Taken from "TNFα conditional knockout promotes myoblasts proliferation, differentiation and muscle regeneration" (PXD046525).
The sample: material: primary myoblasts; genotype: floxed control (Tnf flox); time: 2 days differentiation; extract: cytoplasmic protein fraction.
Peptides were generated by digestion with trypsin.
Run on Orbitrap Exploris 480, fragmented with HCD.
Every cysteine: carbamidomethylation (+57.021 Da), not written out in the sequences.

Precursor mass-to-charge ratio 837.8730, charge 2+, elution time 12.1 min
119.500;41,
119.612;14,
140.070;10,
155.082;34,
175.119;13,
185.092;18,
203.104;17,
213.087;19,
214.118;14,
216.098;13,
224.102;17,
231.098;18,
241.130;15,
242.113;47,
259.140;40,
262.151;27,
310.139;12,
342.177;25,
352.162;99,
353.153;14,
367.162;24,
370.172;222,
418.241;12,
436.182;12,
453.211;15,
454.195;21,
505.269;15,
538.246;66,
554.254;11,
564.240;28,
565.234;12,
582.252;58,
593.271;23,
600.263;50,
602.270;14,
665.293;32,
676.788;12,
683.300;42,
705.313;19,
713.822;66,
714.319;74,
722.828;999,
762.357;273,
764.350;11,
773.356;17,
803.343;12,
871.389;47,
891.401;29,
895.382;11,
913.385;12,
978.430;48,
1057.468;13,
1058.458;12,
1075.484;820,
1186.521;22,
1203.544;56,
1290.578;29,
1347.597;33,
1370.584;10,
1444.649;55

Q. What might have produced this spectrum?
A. ETPGSQPSEPCSGVSR, probability 99%

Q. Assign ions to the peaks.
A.
y14++: 722.828
y10: 1075.484
y7: 762.357
internal-PGSQ: 370.172
y14-NH3++: 714.319
y10++: 538.246
y14-H2O++: 713.822
b6-H2O: 582.252
y11: 1203.544
y14: 1444.649
b6: 600.263
y9: 978.430
internal-PGS: 242.113
internal-PG: 155.082
y13: 1347.597
y8: 891.401
y12: 1290.578
y2: 262.151
b4-H2O: 367.162
y11-H2O++: 593.271
y11-NH3: 1186.521
b5-H2O: 454.195
b2-H2O: 213.087
internal-PS: 185.092
b2: 231.098
y15++: 773.356
internal-PGS-H2O: 224.102
a2: 203.104
y5: 505.269
y11++: 602.270
y1: 175.119
internal-SQ: 216.098
y10-H2O: 1057.468
b9: 913.385
y10-NH3: 1058.458
b3-H2O: 310.139
y4: 418.241
y15-H2O++: 764.350
b9-H2O: 895.382
internal-PGSQPS: 554.254

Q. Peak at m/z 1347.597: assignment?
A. The signal at m/z 1347.597 corresponds to y13, namely the last 13 residues (GSQPSEPCSGVSR), charge 1+.

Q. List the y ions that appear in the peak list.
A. y1, y2, y4, y5, y7, y8, y9, y10, y11, y12, y13, y14 and y15.

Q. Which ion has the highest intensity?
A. m/z 722.828 = y14++; the last 14 residues (PGSQPSEPCSGVSR), charge 2+.

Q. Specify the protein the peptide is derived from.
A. Microtubule-associated protein 4 (Map4, P27546), residues 626 to 641.